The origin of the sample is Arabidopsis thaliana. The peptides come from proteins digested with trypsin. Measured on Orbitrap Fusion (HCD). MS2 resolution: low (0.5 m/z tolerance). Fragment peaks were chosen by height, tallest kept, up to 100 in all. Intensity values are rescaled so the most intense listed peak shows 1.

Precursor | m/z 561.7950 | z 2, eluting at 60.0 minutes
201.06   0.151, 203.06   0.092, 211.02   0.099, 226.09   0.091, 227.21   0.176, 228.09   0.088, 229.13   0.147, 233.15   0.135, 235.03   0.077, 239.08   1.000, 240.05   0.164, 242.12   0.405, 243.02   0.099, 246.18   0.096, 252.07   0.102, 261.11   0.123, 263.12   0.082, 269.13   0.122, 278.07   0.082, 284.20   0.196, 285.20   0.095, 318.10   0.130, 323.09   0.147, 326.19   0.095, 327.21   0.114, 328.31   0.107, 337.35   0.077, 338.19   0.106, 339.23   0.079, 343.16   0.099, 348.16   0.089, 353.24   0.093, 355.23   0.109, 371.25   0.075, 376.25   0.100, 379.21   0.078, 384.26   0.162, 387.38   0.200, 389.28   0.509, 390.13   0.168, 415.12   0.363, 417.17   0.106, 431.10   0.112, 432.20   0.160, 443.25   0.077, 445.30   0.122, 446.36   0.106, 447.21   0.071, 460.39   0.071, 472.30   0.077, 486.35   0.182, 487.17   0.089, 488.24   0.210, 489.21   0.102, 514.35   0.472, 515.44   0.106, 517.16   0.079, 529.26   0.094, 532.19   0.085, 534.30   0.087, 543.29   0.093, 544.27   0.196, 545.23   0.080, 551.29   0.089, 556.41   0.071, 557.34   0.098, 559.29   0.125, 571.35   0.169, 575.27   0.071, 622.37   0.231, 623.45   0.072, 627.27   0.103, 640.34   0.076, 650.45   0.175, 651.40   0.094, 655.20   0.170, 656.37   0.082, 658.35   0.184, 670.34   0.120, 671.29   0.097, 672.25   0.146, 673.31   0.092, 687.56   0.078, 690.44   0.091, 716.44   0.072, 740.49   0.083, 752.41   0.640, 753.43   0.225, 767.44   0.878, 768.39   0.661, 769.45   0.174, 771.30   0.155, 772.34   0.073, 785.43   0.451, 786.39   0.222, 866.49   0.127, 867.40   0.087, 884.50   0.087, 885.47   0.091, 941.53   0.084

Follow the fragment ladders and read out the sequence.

Precursor: m/z 561.7950; charge: 2+; neutral mass: 1121.575 Da.

Series: y; read from: C-terminus; start: water plus a proton (19.018):
y2 239.08: +220.06 = a gap consistent with G + Y
y3 338.19: +99.11 = V
y(n) 752.41: +414.22 = a stretch that the mass alone does not identify
Intact peptide (MH+) less the final y ion: 370.17 = a stretch that the mass alone does not identify

b ions, from the N-terminus, starting at a proton (1.007):
b2 227.21: +226.20 = a gap consistent with E + P, or L/I + L/I
b3 284.20: +56.99 = G
b4 371.25: +87.05 = S
b(n) 622.37: +251.12 = a gap consistent with H + N
b(n) 785.43: +163.06 = Y
b(n) 884.50: +99.07 = V
b(n) 941.53: +57.03 = G
Remaining mass between the last b ion and MH+ - H2O: 163.04 = Y

What the steps support is [226.20 Da]GS[251.12 Da]YVGY; they leave the rest open.

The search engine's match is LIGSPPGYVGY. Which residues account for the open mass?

The gap of 226.20 is LI, calculated 226.168.
The gap of 251.12 is PPG, calculated 251.127.
The whole peptide comes to 1121.576 Da, against 1121.575 measured.

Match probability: 99%
Peak annotations:
239.08  y2
338.19  y3
752.41  y7
227.21  b2
284.20  b3
371.25  b4
622.37  b7
785.43  b8
884.50  b9
941.53  b10
353.24  b4-H2O
767.44  b8-H2O
866.49  b9-H2O
623.45  b7 13C
753.43  y7 13C
786.39  b8 13C
867.40  b9-H2O 13C